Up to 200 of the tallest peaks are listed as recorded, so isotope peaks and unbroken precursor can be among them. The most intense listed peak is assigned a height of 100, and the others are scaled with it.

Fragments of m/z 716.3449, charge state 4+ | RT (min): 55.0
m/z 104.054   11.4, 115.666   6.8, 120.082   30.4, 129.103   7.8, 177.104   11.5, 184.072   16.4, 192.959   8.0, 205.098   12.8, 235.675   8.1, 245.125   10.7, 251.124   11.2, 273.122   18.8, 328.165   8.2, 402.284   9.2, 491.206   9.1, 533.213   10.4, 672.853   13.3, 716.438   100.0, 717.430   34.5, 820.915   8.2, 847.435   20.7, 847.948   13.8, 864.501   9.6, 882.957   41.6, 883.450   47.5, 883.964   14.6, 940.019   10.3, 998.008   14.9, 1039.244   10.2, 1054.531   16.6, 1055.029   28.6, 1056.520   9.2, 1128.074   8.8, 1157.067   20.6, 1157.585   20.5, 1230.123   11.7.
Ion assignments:
ion	m/z
y3 +KVR	402.284
y7	864.501
y11 2+	672.853
y14 2+ +TFT	847.435
y15 2+ +A	882.957
y18 2+ +DDI	1054.531
y19 2+ +F	1128.074
y21 2+ +FG	1230.123
b4	273.122
b3-H2O	184.072
b6-H2O	533.213
a4	245.125
int. FG-CO	177.104
int. FG	205.098
imm. M	104.054
imm. F	120.082
y18 2+ M+1	1055.029
Rank 1: GSGAMFGFDDIATFTHDVETVFDKVR
How sure: 90%
Modifications: none
Formula: C128H188N32O41S
Monoisotopic mass: 2861.3330 Da
Explained intensity: 44%
Bonds covered: 9 of 25
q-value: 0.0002
Source protein: Chemotaxis protein CheA (C3Y92_11455, A0A4V0YQX3)
Position in protein: 52-77
Neutral mass: 2861.350 Da

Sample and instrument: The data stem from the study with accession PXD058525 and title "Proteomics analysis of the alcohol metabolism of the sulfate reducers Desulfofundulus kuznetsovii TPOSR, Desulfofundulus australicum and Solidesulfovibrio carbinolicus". Conditions of this sample: material: cells; genotype: wild type; treatment: electron donor: ethanol; dose: 20 mM; medium: sulfate basal medium with cobalt and vitamin B12; time: mid-exponential phase. The digest was prepared with trypsin. Instrument and fragmentation method: Orbitrap Exploris 480, HCD.